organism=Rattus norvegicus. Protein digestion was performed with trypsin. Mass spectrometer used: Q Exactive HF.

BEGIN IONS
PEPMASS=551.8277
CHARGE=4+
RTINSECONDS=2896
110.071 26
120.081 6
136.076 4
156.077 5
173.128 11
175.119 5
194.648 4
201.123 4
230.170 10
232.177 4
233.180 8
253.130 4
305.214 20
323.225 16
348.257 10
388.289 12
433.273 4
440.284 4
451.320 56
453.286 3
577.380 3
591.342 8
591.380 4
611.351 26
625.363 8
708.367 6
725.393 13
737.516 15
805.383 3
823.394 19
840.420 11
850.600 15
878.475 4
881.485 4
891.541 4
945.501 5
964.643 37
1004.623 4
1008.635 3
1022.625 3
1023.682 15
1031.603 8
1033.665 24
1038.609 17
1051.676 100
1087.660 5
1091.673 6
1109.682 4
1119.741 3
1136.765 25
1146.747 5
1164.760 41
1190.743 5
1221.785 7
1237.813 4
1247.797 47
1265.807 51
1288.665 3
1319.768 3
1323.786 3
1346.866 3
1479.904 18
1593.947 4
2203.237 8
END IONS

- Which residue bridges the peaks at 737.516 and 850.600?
  A residue mass of 113.084, that of leucine or isoleucine (L/I), matches the observed gap of 113.084.

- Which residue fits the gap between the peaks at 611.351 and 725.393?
  Measured gap 114.042 versus residue mass 114.043: a match to asparagine (N).

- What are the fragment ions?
  1051.676 b4
451.320 y1
1265.807 b6
1247.797 b6-H2O
1164.760 b5
964.643 b3
611.351 y2
1136.765 a5
1033.665 b4-H2O
305.214 cleaved tag
823.394 y4-NH3
1479.904 b8
1023.682 a4
737.516 b1
850.600 b2
725.393 y3
840.420 y4
173.128 internal-SI-CO
708.367 y3-NH3
1146.747 b5-H2O
201.123 internal-SI
1237.813 a6
1593.947 b9
1346.866 b7-H2O

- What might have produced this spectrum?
  (tmtpro)-K(tmtpro)INSITVDNC(cam)K(tmtpro) (almost certain, 99%)

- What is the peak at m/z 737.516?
  mz=737.516; ion=b1; description=the first residue (K), charge 1+

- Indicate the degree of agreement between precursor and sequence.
  Error 0.0 ppm vs. calculated m/z 551.8277.

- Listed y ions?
  y1, y2, y3 and y4.

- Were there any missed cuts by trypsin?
  The missed-cleavage count is 1, with no cut after K1.